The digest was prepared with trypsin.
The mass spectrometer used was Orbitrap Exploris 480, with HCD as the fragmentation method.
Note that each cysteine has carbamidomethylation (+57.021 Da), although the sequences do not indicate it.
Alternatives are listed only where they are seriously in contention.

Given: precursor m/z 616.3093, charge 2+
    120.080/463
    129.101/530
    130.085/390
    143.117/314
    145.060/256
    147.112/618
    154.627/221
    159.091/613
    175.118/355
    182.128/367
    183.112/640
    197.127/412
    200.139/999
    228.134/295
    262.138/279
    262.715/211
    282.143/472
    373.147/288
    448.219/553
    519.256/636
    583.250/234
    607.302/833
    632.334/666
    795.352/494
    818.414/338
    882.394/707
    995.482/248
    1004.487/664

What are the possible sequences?
QVADWLAWDK
Posterior probability: 0.99

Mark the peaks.
129.10 = y1-H2O | 130.09 = y1-NH3 | 147.11 = y1 | 159.09 = W immonium | 200.14 = a2 | 228.13 = b2 | 262.14 = y2 | 282.14 = b3-NH3 | 373.15 = internal ADW | 448.22 = y3 | 519.26 = y4 | 583.25 = b5-NH3 | 607.30 = precursor-H2O(2+) | 632.33 = y5 | 818.41 = y6 | 1004.49 = y8

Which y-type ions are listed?
y1, y2, y3, y4, y5, y6 and y8.

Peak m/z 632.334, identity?
m/z 632.334 is due to y5, that is, the last 5 residues (LAWDK), charge 1+.

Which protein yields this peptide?
Phosphoglucomutase-2 (pgm-2, O45934), residues 11 to 20.

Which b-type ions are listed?
b2.